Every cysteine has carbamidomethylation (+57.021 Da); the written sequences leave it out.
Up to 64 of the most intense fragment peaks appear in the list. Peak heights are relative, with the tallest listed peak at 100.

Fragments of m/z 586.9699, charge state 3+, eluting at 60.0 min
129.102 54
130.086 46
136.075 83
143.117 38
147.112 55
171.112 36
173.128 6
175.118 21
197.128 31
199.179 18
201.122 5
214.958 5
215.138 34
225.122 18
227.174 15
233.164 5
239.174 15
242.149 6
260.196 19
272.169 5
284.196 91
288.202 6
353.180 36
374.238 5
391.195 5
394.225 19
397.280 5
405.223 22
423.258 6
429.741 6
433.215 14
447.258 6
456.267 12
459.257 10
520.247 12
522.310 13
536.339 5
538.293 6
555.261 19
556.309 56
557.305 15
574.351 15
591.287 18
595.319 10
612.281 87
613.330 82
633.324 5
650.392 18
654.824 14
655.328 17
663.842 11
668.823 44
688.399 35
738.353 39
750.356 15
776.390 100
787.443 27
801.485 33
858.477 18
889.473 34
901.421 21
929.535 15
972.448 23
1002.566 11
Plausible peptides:
1) (pyro)-QLAHSAFYAHNIYLK [confident]
Chemical formula: C84H119N21O21; Mass error: -0.6 ppm; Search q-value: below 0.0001; Precursor neutral mass: 1757.888 Da; Residues whose order the peaks leave open: Q1-L2, A3-H4
Annotation:
129.102 54 y1-H2O
130.086 46 y1-NH3
136.075 83 Imm-Y
143.117 38 ?
147.112 55 y1
171.112 36 ?
173.128 6 ?
175.118 21 ?
197.128 31 a2
199.179 18 ?
201.122 5 ?
214.958 5 ?
215.138 34 ?
225.122 18 b2
227.174 15 ?
233.164 5 ?
239.174 15 ?
242.149 6 ?
260.196 19 y2
272.169 5 ?
284.196 91 ?
288.202 6 ?
353.180 36 ?
374.238 5 ?
391.195 5 int(NIY)
394.225 19 y6 2+
397.280 5 ?
405.223 22 a4
423.258 6 y3
429.741 6 y7 2+
433.215 14 b4
447.258 6 ?
456.267 12 ?
459.257 10 ?
520.247 12 b5
522.310 13 ?
536.339 5 y4
538.293 6 ?
555.261 19 b10 2+
556.309 56 ?
557.305 15 ?
574.351 15 ?
591.287 18 b6
595.319 10 ?
612.281 87 b11 2+
613.330 82 ?
633.324 5 ?
650.392 18 y5
654.824 14 ?
655.328 17 y11-NH3 2+
663.842 11 y11 2+
668.823 44 b12 2+
688.399 35 ?
738.353 39 b7
750.356 15 b13 2+
776.390 100 ?
787.443 27 y6
801.485 33 ?
858.477 18 y7
889.473 34 ?
901.421 21 b8
929.535 15 ?
972.448 23 b9
1002.566 11 ?

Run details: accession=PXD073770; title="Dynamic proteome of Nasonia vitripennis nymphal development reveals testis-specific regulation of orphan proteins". The sample was taken from Nasonia vitripennis. Cleaved with trypsin. Acquisition instrument: Q Exactive HF.